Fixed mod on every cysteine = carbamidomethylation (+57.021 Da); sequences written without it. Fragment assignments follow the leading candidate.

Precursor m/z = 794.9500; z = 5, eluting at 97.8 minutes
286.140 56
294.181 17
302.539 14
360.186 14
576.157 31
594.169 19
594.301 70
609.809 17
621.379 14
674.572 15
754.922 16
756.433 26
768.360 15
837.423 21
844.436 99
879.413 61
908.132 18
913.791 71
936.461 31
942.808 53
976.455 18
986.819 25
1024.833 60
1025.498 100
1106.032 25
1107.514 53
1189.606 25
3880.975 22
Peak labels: y2 +FK 294.181 | y4 +YH 594.301 | y6 +KD 837.423 | y14++ 879.413 | y22+++ 913.791 | y23+++ +S 942.808 | y25+++ +DM 1024.833 | y12-H2O++ 768.360
Leading candidate: (+43.01)-MEDSM(+15.99)DMDMSPLRPQNYLFGCELKADKDYHFK
Certainty: very weak, 20%
Could also be: (+43.01)-MEDSMDM(+15.99)DMSPLRPQNYLFGCELKADKDYHFK (very weak, 15%); (+43.01)-MEDSMDMDM(+15.99)SPLRPQNYLFGCELKADKDYHFK (very weak, 15%); (+43.01)-M(+15.99)EDSMDMDMSPLRPQNYLFGCELKADKDYHFK (very weak, 10%); other (weak, 40%)
Localization is not certain.

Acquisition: Sample organism: Homo sapiens. Recorded for this sample: material: cultured cells; fraction: HILIC fraction 13. Enzyme: trypsin. Tandem mass spectra were obtained by HCD.